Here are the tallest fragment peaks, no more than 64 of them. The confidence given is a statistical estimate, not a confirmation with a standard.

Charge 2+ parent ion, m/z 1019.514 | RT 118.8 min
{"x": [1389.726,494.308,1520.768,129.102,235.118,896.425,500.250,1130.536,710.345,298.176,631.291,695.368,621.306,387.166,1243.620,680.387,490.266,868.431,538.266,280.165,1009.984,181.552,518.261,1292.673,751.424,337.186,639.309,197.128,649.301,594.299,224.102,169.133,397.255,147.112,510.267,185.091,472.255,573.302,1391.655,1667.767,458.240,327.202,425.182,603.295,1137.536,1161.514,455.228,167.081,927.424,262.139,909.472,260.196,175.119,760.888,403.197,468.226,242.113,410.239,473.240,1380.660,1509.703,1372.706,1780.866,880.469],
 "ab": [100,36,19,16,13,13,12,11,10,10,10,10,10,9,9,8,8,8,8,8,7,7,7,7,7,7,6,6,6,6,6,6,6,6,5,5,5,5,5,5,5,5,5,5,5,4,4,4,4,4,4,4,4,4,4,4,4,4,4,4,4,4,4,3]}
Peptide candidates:
1. YGPSLMPGGNK(prop)EAWPHIK, probability 0.85
Formula: C94H140N24O25S
Matched intensity: 65%
Cleavages seen: 11 of 17
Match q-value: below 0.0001
Protein's organism: Homo sapiens
Measured neutral mass: 2037.013 Da
Order not shown by the fragments: Y1-G2, P3-L5, G8-K11
Fragment annotation: [(147.11, "y1"), (260.20, "y2"), (397.26, "y3"), (494.31, "y4"), (680.39, "y5"), (751.42, "y6"), (880.47, "y7"), (1292.67, "y11"), (1389.73, "y12"), (695.37, "y12^2"), (1520.77, "y13"), (760.89, "y13^2"), (909.47, "y16^2"), (518.26, "b5"), (649.30, "b6"), (129.10, "y1-H2O"), (1372.71, "y12-NH3"), (387.17, "b4-H2O"), (500.25, "b5-H2O"), (631.29, "b6-H2O"), (490.27, "a5"), (621.31, "a6"), (167.08, "int. PS-H2O"), (185.09, "int. PS"), (224.10, "int. GPS-H2O"), (235.12, "int. PH"), (242.11, "int. GPS"), (280.17, "int. PSL-H2O"), (298.18, "int. PSL"), (510.27, "int. PGGNK(prop)"), (639.31, "int. PGGNK(prop)E")]

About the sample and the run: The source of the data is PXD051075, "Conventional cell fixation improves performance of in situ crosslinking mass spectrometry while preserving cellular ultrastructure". The study's record names Escherichia coli and Homo sapiens. The peptides result from digestion with trypsin. Instrument used: Orbitrap Eclipse. Fragmentation used: HCD.